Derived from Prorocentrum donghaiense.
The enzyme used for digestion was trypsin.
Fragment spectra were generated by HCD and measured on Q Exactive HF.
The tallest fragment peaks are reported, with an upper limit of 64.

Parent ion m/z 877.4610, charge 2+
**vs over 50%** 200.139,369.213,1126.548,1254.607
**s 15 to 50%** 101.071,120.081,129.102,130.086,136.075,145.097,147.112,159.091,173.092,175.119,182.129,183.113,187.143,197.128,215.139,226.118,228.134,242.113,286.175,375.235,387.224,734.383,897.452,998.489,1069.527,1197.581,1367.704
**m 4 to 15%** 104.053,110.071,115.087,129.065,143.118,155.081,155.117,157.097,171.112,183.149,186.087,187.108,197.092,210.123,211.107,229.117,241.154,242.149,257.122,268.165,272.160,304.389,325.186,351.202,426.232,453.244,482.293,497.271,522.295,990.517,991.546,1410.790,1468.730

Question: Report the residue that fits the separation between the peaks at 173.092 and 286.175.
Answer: Observed 113.083, residue mass 113.084, matched to leucine or isoleucine (L/I).

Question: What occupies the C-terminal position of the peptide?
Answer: R, that is, arginine.

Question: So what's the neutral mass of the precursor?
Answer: From (m/z − 1.00728) × 2 we get 1752.907 Da.

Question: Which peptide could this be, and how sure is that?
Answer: TAITIGAGATYPFDTVR
Confidence: confident

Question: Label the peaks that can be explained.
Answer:
1254.61 y12
369.21 b4-H2O
1126.55 y10
173.09 b2
120.08 immonium F
734.38 y6
136.08 immonium Y
375.24 y3
175.12 y1
998.49 y8
215.14 IT internal
1197.58 y11
286.18 b3
897.45 y7
387.22 b4
197.13 IT-H2O internal
101.07 GA-CO internal
1367.70 y13
1069.53 y9
145.10 a2
187.14 IT-CO internal
268.17 b3-H2O
1468.73 y14
171.11 IG internal
272.16 TIG internal
482.29 b5-H2O
186.09 GAG internal
242.15 IGA internal
155.08 b2-H2O
257.12 GAGA internal
143.12 IG-CO internal
129.07 GA internal

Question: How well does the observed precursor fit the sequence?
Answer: Compared with the calculated m/z (877.4596), the error amounts to +1.6 ppm.

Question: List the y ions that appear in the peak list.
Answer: y1, y3, y6, y7, y8, y9, y10, y11, y12, y13 and y14.

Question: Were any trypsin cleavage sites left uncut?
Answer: No, none.

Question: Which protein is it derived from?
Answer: ADP/ATP translocase (PCOR1329_LOCUS15689, A0ABN9QYF4, Prorocentrum cordatum), residues 263 to 279; it is shared, with other genes numbering 1.